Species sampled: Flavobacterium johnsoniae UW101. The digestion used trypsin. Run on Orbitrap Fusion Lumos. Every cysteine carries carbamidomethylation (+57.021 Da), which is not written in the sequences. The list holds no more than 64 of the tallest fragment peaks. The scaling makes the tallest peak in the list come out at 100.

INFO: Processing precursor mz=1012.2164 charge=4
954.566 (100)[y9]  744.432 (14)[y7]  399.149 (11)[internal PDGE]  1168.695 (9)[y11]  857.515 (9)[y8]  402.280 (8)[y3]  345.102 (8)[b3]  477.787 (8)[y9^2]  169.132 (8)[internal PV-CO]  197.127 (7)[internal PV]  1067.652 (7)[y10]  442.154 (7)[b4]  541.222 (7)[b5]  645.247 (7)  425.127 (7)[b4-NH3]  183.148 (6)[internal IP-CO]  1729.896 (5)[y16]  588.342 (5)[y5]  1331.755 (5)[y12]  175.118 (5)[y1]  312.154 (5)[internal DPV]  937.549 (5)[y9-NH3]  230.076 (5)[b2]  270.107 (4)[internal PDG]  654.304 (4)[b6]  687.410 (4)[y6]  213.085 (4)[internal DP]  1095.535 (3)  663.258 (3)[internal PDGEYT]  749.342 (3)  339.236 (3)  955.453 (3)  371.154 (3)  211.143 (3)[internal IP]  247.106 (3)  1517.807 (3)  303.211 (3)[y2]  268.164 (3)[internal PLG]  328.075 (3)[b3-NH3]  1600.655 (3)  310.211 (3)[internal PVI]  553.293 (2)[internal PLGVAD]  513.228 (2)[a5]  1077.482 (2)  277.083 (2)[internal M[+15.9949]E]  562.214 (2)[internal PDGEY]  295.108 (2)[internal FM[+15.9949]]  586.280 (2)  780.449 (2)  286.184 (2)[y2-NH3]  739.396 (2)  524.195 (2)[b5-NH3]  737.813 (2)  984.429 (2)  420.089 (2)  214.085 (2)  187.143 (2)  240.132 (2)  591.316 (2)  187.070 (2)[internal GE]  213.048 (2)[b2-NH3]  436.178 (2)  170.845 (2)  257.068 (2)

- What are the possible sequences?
  - DNDPVIFM[+15.9949]ESEQM[+15.9949]YGDKGEVPDGEYTIPLGVADVKR, probability 0.99

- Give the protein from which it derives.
  Transketolase, central region (Fjoh_1475, A5FJW2), residues 164 to 199.

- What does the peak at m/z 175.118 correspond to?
  Assignment for m/z 175.118: y1, i.e. the last residue (R), charge 1+.